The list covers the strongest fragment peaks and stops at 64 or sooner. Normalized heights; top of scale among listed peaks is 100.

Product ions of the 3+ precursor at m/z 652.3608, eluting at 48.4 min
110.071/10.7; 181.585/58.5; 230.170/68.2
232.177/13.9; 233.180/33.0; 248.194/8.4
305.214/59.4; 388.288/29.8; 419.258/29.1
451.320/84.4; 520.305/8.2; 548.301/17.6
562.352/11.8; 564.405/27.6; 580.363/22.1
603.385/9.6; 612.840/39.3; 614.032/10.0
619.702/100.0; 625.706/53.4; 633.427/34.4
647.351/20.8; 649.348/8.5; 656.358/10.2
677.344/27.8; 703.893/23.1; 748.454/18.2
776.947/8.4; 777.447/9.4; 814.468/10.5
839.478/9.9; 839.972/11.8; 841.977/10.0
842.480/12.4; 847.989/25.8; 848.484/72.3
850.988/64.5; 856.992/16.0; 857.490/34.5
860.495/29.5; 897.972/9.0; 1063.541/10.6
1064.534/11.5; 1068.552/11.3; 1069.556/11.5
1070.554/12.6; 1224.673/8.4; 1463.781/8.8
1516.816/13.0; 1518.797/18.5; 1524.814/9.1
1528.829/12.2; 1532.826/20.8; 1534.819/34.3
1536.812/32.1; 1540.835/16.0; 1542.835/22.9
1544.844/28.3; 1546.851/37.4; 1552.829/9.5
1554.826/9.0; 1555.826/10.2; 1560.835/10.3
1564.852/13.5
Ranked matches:
1) [TMTpro]-NEEK[TMTpro]DS[Phospho]IK[TMTpro] (99%)
Intensity explained: 36% | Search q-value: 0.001 | Protein match: LEM3/CDC50 family protein, putative (PF3D7_0719500, A0A143ZVJ8) | Precursor neutral mass: 1954.061 Da | Residues whose order the peaks leave open: K4-D5
Peak identities:
- 305.214: cleaved tag
- 419.258: b1
- 451.320: y1
- 520.305: a2
- 548.301: b2
- 564.405: y2
- 612.840: b5²⁺
- 619.702: parent-H3PO4³⁺
- 633.427: y3-H3PO4
- 647.351: b6-H3PO4²⁺
- 649.348: a3
- 677.344: b3
- 703.893: b7-H3PO4²⁺
- 748.454: y4-H3PO4
- 1224.673: b5
- 1518.797: y7-H2O
- 1536.812: y7

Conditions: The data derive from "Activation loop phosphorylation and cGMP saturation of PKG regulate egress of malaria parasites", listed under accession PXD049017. Taxonomy: Plasmodium falciparum 3D7. Sample details: strain: 3D7; material: schizonts; treatment: compound 2 for 2 h then washout for 15 min; extract: phosphopeptides (SMOAC TiO2 and Fe-NTA), high pH reversed-phase fraction; tmt mix: PKG-GFP control, pkg T695A and pkg T695E lines (rapamycin treated), 3 biological x 2 technical replicates; fraction: 4. The proteins were cleaved with trypsin. Tandem mass spectra were obtained on Orbitrap Eclipse by means of HCD fragmentation.